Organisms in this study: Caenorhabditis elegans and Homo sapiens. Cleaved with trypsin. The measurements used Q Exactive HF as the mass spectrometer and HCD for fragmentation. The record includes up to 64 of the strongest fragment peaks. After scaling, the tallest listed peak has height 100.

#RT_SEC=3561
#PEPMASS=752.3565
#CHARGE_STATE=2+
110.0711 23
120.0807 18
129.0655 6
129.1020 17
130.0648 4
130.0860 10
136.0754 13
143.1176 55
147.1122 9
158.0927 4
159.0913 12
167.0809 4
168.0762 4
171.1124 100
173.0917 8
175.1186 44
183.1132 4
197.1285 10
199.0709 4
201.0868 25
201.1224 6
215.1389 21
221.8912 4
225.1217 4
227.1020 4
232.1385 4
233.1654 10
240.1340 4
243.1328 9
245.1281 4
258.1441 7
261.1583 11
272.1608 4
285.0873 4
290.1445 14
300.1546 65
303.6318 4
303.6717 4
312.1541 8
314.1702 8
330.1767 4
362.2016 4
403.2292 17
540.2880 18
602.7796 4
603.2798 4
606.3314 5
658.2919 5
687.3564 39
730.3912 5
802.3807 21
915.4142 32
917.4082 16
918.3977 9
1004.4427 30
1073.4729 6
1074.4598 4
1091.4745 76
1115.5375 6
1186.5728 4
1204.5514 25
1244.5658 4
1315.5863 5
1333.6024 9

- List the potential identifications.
  VAELSSDDFHLDR
P(correct): 0.99

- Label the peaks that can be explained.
  110.0711 imm. H | 120.0807 imm. F | 143.1176 a2 | 158.0927 y1-NH3 | 171.1124 b2 | 173.0917 int AE-CO | 175.1186 y1 | 183.1132 int LS-H2O | 201.0868 int AE | 201.1224 int LS | 215.1389 int EL-CO | 225.1217 int EL-H2O | 243.1328 int EL | 272.1608 a3 | 290.1445 y2 | 300.1546 b3 | 314.1702 int AEL | 403.2292 y3 | 540.2880 y4 | 602.7796 y10^2 | 603.2798 y10^2 13C | 658.2919 y11-H2O^2 | 687.3564 y5 | 802.3807 y6 | 917.4082 y7 | 1004.4427 y8 | 1091.4745 y9 | 1204.5514 y10 | 1315.5863 y11-H2O | 1333.6024 y11

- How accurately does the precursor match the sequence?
  Calc. m/z 752.3573, error -1.1 ppm.